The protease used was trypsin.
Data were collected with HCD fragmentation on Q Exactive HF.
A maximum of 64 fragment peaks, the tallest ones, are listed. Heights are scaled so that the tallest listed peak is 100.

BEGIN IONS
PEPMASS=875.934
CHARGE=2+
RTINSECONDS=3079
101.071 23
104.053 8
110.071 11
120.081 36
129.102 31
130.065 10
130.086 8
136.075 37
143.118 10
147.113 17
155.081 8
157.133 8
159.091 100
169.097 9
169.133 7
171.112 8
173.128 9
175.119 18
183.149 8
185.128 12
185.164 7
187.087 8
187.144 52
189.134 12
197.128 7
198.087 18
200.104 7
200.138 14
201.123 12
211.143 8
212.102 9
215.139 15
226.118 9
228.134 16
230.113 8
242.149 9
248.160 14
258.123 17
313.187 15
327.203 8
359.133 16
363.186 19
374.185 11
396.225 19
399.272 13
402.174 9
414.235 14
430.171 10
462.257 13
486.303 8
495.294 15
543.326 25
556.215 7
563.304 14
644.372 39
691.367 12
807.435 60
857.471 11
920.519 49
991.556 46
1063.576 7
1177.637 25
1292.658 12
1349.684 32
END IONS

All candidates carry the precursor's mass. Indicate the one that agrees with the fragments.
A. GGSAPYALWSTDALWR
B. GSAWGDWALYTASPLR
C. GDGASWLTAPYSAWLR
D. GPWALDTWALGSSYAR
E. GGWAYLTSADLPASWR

Selected: B, GSAWGDWALYTASPLR.

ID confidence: 99%
Assignments: y1 175.12 | y5 543.33 | y6 644.37 | y7 807.44 | y8 920.52 | y9 991.56 | y10 1177.64 | y11 1292.66 | y12 1349.68 | b4 402.17 | b3-H2O 198.09 | b6-H2O 556.22 | a4 374.19 | internal-AL-CO 157.13 | internal-PL-CO 183.15 | internal-AL 185.13 | internal-PL 211.14 | internal-AW 258.12 | internal-WGD 359.13 | internal-AWGD 430.17 | Imm-Y 136.08 | Imm-W 159.09